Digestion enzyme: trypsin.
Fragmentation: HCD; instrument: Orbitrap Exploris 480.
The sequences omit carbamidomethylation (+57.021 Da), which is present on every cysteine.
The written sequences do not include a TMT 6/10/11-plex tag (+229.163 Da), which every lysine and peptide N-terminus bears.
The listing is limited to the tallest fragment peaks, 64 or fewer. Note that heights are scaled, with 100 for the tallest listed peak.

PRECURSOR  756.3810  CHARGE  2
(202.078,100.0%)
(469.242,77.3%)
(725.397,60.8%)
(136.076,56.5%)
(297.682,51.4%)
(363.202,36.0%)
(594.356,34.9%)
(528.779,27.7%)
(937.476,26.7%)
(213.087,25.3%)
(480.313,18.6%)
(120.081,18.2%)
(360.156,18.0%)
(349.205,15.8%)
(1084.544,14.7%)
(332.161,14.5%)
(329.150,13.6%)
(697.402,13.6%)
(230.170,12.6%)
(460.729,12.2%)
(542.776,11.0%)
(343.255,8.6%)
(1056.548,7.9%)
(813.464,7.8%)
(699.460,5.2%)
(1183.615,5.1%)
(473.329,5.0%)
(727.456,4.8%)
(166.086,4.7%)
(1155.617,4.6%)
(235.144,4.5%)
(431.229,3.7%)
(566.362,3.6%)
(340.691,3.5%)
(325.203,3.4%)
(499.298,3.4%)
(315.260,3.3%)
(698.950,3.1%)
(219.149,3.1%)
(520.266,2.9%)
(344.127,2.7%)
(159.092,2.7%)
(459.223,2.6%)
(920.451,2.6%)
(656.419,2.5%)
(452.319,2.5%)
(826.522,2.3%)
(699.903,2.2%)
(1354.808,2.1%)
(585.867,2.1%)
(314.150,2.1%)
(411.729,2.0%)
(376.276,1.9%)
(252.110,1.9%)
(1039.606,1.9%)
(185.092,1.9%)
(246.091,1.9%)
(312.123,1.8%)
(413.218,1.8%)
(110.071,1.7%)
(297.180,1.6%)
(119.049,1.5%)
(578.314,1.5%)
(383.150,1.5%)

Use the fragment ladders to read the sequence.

Given a precursor m/z of 756.3810 and a charge of 2+, the neutral mass equals 1510.747 Da.

b ladder from the N-terminus, baseline proton = 1.007:
b1 343.255: +342.248 = L/I with the terminal +229.16
b2 480.313: +137.058 = H
b3 594.356: +114.043 = N
b4 725.397: +131.041 = M
b6 937.476: +212.079 = a gap, perhaps D + P
b7 1084.544: +147.068 = F
b8 1183.615: +99.071 = V
From the last b ion up to MH+ less water: 310.13 = a gap, perhaps F + Y

Combined: LHNM(212.079 Da)FV(310.13 Da). These steps give only the mass of each gap. L is written for L/I.

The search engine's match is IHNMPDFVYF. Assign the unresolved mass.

- PD: calculated 212.080, observed 212.079
- YF: calculated 310.132, observed 310.13
Peptide mass: 1510.748 Da (calculated).

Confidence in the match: 99%
What each peak is:
imm(H)	110.071
imm(F)	120.081
imm(Y)	136.076
y1	166.086
internal PD-CO	185.092
internal PD	213.087
whole tag	230.170
internal NM	246.091
internal HN	252.110
a1	315.260
y2	329.150
b1	343.255
internal MPD	344.127
internal PDF	360.156
internal HNM	383.150
b5^2+	411.729
a2	452.319
internal PDFV	459.223
b6-NH3^2+	460.729
b6^2+	469.242
b2	480.313
b7^2+	542.776
a3	566.362
b3	594.356
a4	697.402
b4	725.397
b6-NH3	920.451
b6	937.476
a7	1056.548
b7	1084.544
a8	1155.617
b8	1183.615